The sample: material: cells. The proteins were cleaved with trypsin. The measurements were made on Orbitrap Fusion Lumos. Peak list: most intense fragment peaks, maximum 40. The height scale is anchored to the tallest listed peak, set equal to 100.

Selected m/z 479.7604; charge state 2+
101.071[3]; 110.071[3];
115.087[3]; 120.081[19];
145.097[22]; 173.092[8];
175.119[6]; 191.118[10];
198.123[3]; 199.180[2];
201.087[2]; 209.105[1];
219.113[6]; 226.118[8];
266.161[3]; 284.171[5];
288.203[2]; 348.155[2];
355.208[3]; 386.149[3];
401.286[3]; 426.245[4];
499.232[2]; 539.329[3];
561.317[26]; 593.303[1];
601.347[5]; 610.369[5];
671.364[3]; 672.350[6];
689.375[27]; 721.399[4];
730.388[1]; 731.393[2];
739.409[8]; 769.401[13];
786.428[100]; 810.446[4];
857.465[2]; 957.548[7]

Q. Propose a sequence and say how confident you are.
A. {"TAPQC[Carbamidomethyl]LLR": 0.99}

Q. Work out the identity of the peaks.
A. y6 = 786.428, y5 = 689.375, y4 = 561.317, a2 = 145.097, y6-NH3 = 769.401, b2 = 173.092, int PQ = 226.118, y5-NH3 = 672.350, y1 = 175.119, y3 = 401.286, int PQ-CO = 198.123, Q immonium = 101.071, int PQC[Carbamidomethyl] = 386.149, y2 = 288.203, int PQC[Carbamidomethyl]L = 499.232, y7 = 857.465

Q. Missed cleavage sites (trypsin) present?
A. No, none.

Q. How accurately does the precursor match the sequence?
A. Compared with the calculated m/z (479.7606), the error amounts to -0.4 ppm.

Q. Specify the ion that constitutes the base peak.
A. At m/z 786.428 the ion is y6, which denotes the last 6 residues (PQCLLR), charge 1+.

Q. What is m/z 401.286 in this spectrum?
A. For m/z 401.286, the assignment is y3: the last 3 residues (LLR), charge 1+.